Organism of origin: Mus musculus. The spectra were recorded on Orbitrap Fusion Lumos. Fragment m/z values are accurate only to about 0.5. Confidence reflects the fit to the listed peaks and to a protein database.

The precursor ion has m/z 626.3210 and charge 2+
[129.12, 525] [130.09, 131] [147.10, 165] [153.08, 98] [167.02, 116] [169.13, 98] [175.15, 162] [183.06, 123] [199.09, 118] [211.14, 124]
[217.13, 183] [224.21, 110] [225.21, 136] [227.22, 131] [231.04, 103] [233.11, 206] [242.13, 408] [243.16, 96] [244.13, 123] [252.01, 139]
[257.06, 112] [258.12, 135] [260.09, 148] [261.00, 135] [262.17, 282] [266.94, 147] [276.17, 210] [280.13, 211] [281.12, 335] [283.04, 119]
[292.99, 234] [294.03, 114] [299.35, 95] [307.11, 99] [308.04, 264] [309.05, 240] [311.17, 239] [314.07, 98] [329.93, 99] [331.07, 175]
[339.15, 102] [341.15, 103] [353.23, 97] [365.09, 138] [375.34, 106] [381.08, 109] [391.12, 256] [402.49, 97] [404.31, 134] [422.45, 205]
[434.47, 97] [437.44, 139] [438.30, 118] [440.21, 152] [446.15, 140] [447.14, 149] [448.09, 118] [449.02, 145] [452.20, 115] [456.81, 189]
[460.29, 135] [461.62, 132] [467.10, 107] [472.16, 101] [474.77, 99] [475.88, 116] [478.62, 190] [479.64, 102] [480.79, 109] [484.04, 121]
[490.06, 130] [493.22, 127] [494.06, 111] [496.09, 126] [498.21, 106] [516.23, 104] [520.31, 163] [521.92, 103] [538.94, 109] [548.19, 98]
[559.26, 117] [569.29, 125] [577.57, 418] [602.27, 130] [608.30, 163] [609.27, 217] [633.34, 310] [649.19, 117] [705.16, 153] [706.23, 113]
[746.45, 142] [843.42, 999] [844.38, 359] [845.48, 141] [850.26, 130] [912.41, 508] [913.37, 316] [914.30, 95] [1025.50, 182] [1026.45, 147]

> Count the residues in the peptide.
Peptide length = 10 residues.

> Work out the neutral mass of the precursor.
1250.627 Da. Working: subtract the proton mass 1.00728 from the m/z, then multiply by 2.

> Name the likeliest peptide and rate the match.
KLS[+79.9663]PIIEESR, firm

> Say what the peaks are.
m/z 175.15: y1
m/z 224.21: b2-H2O
m/z 225.21: b2-NH3
m/z 242.13: b2
m/z 244.13: y2-H2O
m/z 262.17: y2
m/z 311.17: b3-H3PO4
m/z 381.08: a3
m/z 391.12: y3 or b3-H2O
m/z 520.31: y4
m/z 577.57: p-H3PO4^2
m/z 602.27: b5-NH3
m/z 633.34: y5
m/z 746.45: y6
m/z 843.42: y7
m/z 844.38: y7 isotope
m/z 912.41: y8-H3PO4
m/z 913.37: y8-H3PO4 isotope
m/z 1025.50: y9-H3PO4
m/z 1026.45: y9-H3PO4 isotope

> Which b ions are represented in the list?
b2.

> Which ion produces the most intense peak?
mz=843.42; ion=y7; description=the last 7 residues (PIIEESR), charge 1+